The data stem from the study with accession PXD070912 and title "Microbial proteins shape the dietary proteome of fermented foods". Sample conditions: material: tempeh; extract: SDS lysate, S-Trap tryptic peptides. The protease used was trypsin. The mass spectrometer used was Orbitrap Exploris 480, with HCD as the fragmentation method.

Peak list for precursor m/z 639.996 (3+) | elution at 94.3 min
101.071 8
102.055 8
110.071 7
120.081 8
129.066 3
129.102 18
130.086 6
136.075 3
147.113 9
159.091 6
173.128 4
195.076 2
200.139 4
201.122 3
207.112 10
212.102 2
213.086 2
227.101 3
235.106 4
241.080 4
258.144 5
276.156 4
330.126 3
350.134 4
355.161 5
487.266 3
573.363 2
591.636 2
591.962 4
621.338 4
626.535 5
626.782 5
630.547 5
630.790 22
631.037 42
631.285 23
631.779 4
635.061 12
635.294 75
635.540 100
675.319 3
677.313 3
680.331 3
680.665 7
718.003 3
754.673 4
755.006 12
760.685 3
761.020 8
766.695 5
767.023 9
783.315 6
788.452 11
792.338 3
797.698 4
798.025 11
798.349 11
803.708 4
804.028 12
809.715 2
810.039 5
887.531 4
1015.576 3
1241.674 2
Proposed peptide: SFDVDLPEQVSQAELIK (prob. 90%)
Molecular formula: C85H136N20O30 | Theoretical neutral mass: 1916.9731 Da | Backbone bonds with an ion: 7 of 16 | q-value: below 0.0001 | Observed mass: 1916.966 Da
Annotated peaks: 147.11 -> y1; 573.36 -> y5; 788.45 -> y7; 1015.58 -> y9; 1241.67 -> y11; 621.34 -> y11^2; 235.11 -> b2; 350.13 -> b3; 677.31 -> b6; 129.10 -> y1-H2O; 130.09 -> y1-NH3; 207.11 -> a2; 101.07 -> imm Q; 102.06 -> imm E; 120.08 -> imm F